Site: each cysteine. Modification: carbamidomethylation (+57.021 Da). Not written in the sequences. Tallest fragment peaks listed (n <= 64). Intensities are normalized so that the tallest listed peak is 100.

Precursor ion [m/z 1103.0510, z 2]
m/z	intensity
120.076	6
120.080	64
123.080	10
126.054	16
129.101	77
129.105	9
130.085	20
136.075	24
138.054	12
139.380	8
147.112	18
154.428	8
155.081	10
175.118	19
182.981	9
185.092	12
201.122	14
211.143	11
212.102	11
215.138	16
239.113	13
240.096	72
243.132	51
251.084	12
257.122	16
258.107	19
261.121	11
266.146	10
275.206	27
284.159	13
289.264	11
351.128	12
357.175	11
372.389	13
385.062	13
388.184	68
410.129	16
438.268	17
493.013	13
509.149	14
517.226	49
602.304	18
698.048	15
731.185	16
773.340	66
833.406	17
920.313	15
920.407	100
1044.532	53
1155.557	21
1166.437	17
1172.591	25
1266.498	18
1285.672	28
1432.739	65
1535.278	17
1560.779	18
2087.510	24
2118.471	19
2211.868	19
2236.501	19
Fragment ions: 147.112 (y1 +K), 275.206 (y2 +K), 438.268 (y3 +Y), 1044.532 (y8), 1172.591 (y9 +Q), 1285.672 (y10 +L), 1432.739 (y11 +F), 1560.779 (y12 +Q), 388.184 (b3 +[Gln->pyro-Glu]-QYL), 517.226 (b4 +E), 773.340 (b6 +QQ), 920.407 (b7 +F), 129.101 (y1-H2O), 130.085 (y1-NH3), 1155.557 (y9-NH3), 215.138 (internal LE-CO), 240.096 (internal EQ-H2O), 243.132 (internal LE), 257.122 (internal QQ), 258.107 (internal EQ), 120.080 (imm F), 136.075 (imm Y)
Leading candidate: [Gln->pyro-Glu]-QYLEQQFLQYTDNLYKK
Posterior probability: 99%
Chemical formula: C103H149N23O31 | Precursor error: +3.8 ppm | Bonds covered: 10 of 16 | From protein: Nucleoporin NIC96 (NIC96, P34077) | Residues: 276-292 | Taxon: Saccharomyces cerevisiae | Observed mass: 2204.087 Da

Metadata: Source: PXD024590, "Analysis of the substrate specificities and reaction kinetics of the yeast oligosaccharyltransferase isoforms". Derived from Saccharomyces cerevisiae. Digestion enzyme: trypsin. Which instrument and fragmentation? Q Exactive and HCD.